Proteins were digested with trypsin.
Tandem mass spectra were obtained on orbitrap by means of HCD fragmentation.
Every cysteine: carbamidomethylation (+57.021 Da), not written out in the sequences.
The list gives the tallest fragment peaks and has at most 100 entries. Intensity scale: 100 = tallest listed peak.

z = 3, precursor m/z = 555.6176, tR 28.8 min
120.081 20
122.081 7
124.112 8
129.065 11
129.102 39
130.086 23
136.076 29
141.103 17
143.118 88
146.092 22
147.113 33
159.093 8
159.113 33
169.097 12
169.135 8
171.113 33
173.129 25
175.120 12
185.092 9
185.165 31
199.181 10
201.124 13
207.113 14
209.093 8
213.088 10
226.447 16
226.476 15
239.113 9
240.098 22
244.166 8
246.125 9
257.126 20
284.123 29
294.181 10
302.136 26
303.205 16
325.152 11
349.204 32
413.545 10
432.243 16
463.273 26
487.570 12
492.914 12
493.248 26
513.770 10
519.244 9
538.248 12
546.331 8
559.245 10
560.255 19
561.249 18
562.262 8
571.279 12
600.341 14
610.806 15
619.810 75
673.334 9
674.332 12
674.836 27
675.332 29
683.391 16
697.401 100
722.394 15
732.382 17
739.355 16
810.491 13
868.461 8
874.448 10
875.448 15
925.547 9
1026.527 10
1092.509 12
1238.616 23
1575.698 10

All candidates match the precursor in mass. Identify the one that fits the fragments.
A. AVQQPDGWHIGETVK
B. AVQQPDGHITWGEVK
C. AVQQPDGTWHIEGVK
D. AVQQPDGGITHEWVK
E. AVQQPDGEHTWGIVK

C, AVQQPDGTWHIEGVK. Counting the matched b and y ions gives 7 for A, 8 for B, 10 for C, 7 for D and 7 for E.

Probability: 99%
Assigned peaks:
129.10: y1-H2O
130.09: y1-NH3
143.12: a2
147.11: y1
159.09: imm(W)
171.11: b2
303.21: y3
432.24: y4
513.77: y9++
571.28: y10++
610.81: y11-H2O++
619.81: y11++
674.84: y12-H2O++
675.33: y12-NH3++
739.36: y13-NH3++
868.46: y7
1026.53: y9
1238.62: y11